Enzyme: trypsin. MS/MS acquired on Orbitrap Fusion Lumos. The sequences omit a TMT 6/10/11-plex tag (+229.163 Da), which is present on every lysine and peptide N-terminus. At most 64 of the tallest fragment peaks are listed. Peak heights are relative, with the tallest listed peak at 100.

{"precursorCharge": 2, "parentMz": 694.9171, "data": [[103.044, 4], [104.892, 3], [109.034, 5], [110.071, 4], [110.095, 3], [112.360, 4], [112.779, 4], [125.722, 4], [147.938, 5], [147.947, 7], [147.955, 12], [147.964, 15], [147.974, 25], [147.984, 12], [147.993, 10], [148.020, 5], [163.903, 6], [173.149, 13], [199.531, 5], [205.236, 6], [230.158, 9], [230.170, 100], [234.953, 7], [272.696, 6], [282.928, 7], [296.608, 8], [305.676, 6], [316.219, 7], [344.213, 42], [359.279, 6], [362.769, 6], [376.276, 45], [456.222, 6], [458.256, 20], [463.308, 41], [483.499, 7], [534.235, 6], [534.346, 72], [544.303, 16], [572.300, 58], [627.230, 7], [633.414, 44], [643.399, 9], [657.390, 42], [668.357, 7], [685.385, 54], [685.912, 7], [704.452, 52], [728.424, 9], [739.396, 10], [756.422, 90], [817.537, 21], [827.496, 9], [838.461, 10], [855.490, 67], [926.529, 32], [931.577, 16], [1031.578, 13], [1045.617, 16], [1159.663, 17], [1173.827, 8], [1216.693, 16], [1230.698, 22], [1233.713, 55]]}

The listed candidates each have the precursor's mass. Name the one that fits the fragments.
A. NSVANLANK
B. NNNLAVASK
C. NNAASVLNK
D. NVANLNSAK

It's B: NNNLAVASK.

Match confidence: near certain
Fragment assignments: 230.170: cleaved tag, 756.422: b5, 534.346: y3, 855.490: b6, 572.300: b3, 685.385: b4, 704.452: y5, 376.276: y1, 633.414: y4, 657.390: a4, 344.213: b1, 463.308: y2, 926.529: b7, 817.537: y6, 458.256: b2, 544.303: a3, 1045.617: y8, 931.577: y7, 838.461: b6-NH3, 739.396: b5-NH3, 827.496: a6, 728.424: a5, 685.912: precursor-H2O++, 668.357: b4-NH3, 316.219: a1